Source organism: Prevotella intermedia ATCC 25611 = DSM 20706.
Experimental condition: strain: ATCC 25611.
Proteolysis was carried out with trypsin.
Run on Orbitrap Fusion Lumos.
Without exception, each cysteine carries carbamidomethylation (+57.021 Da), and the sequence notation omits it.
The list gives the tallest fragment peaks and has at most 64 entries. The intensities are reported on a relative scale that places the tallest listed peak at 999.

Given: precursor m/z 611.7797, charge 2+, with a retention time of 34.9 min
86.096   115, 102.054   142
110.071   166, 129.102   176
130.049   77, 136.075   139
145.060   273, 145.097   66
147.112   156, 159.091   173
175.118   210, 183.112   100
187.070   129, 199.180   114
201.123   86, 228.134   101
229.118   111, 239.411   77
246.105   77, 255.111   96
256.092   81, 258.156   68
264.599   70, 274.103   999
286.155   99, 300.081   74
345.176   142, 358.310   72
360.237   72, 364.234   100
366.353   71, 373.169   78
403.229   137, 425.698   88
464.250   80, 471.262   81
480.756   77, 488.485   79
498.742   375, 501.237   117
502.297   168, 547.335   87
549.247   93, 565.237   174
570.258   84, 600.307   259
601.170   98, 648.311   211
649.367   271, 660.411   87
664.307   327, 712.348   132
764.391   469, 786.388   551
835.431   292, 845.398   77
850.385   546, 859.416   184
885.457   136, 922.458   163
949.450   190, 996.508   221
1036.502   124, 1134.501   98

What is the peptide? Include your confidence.
SGEVWVNEM[Oxidation]R
Confidence: confident

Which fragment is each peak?
102.05: imm. E, 145.06: b2, 159.09: imm. W, 175.12: y1, 246.11: a3, 256.09: b3-H2O, 258.16: y2-CH4SO, 274.10: b3, 345.18: a4, 373.17: b4, 425.70: y6^2, 501.24: y4-CH4SO, 565.24: y4, 600.31: y5-CH4SO, 664.31: y5, 786.39: y6-CH4SO, 850.39: y6, 885.46: y7-CH4SO, 949.45: y7
Probable co-eluting peptide: ADNSADFVIDR (2+, m/z 611.79): 187.07: b2, 403.23: y3, 502.30: y4, 649.37: y5, 764.39: y6, 835.43: y7, 922.46: y8, 1036.50: y9